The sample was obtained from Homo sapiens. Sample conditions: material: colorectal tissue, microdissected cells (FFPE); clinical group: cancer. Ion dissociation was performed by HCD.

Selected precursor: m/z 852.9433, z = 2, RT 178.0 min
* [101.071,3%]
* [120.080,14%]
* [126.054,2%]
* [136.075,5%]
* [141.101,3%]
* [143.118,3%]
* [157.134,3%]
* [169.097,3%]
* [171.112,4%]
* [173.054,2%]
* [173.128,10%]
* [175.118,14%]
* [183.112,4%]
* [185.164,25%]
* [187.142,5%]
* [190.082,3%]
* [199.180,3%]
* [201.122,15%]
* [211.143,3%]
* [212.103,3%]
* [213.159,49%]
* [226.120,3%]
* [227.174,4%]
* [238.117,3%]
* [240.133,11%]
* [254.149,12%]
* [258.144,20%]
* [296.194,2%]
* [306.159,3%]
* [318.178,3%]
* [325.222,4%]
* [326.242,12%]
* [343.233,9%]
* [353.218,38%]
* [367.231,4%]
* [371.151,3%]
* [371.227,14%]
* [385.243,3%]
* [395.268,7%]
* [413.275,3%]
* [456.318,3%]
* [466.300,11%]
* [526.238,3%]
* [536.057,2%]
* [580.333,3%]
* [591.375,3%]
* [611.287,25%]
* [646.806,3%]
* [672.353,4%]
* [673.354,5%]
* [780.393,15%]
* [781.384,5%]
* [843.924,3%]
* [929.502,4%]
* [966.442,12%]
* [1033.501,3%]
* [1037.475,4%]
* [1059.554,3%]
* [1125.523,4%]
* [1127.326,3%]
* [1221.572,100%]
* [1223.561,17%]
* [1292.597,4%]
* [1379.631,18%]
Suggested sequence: VIISAPSADAPMFVMGV
Confidence: 0.90
Source protein: Glyceraldehyde-3-phosphate dehydrogenase (GAPDH, P04406); Taxon: Homo sapiens; Residues the ladder does not order: V1-I2, P6-S7, D9-V17
Interpreted peaks:
* [101.071,3%] [unknown]
* [120.080,14%] [immonium F]
* [126.054,2%] [unknown]
* [136.075,5%] [unknown]
* [141.101,3%] [int AP-CO]
* [143.118,3%] [unknown]
* [157.134,3%] [unknown]
* [169.097,3%] [int AP]
* [171.112,4%] [unknown]
* [173.054,2%] [unknown]
* [173.128,10%] [int IS-CO]
* [175.118,14%] [unknown]
* [183.112,4%] [int IS-H2O]
* [185.164,25%] [a2]
* [187.142,5%] [unknown]
* [190.082,3%] [unknown]
* [199.180,3%] [int II-CO]
* [201.122,15%] [int IS]
* [211.143,3%] [unknown]
* [212.103,3%] [unknown]
* [213.159,49%] [b2]
* [226.120,3%] [unknown]
* [227.174,4%] [int II]
* [238.117,3%] [unknown]
* [240.133,11%] [unknown]
* [254.149,12%] [unknown]
* [258.144,20%] [unknown]
* [296.194,2%] [unknown]
* [306.159,3%] [unknown]
* [318.178,3%] [unknown]
* [325.222,4%] [unknown]
* [326.242,12%] [b3]
* [343.233,9%] [unknown]
* [353.218,38%] [unknown]
* [367.231,4%] [unknown]
* [371.151,3%] [unknown]
* [371.227,14%] [unknown]
* [385.243,3%] [int IISA]
* [395.268,7%] [b4-H2O]
* [413.275,3%] [b4]
* [456.318,3%] [unknown]
* [466.300,11%] [b5-H2O]
* [526.238,3%] [unknown]
* [536.057,2%] [unknown]
* [580.333,3%] [unknown]
* [591.375,3%] [unknown]
* [611.287,25%] [unknown]
* [646.806,3%] [unknown]
* [672.353,4%] [unknown]
* [673.354,5%] [unknown]
* [780.393,15%] [unknown]
* [781.384,5%] [unknown]
* [843.924,3%] [p-H2O^2+]
* [929.502,4%] [unknown]
* [966.442,12%] [y9]
* [1033.501,3%] [unknown]
* [1037.475,4%] [y10]
* [1059.554,3%] [unknown]
* [1125.523,4%] [unknown]
* [1127.326,3%] [unknown]
* [1221.572,100%] [y12]
* [1223.561,17%] [unknown]
* [1292.597,4%] [y13]
* [1379.631,18%] [y14]